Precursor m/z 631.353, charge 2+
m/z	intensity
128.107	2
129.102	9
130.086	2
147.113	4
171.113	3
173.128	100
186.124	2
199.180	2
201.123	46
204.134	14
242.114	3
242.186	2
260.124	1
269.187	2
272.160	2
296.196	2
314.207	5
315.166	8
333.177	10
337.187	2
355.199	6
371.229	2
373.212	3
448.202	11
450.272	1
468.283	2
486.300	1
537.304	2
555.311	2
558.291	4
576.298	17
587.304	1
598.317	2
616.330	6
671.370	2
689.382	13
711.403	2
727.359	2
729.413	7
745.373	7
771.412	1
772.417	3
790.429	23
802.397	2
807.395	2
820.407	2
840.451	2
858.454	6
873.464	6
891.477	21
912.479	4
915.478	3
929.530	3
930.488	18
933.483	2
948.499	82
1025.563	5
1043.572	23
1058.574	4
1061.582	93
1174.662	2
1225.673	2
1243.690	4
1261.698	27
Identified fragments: 147.113 (y1) | 204.134 (y2) | 1061.582 (y10) | 1174.662 (y11) | 201.123 (b2) | 272.160 (b3) | 373.212 (b4) | 1058.574 (b10) | 129.102 (y1-H2O) | 130.086 (y1-NH3) | 186.124 (y2-H2O) | 1043.572 (y10-H2O) | 355.199 (b4-H2O) | 468.283 (b5-H2O) | 173.128 (a2) | 1261.698 (precursor) | 171.113 (int(LG)) | 242.186 (int(LK))
Proposed peptide: SLATLKSEDLGK, probability 70% / SLATLSKEDLGK, probability 25%
The order of two neighbouring residues is in doubt.
Neutral mass: 1260.691 Da
Probable second peptide in the scan: LSLSSQLGSLEK (2+, m/z 631.35): 314.207 (b3) | 616.330 (b6) | 729.413 (b7) | 873.464 (b9) | 948.499 (y9)

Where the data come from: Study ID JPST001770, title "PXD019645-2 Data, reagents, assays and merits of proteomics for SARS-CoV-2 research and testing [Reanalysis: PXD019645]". Protease for the digest: trypsin. For these measurements the instrument was Orbitrap Fusion Lumos.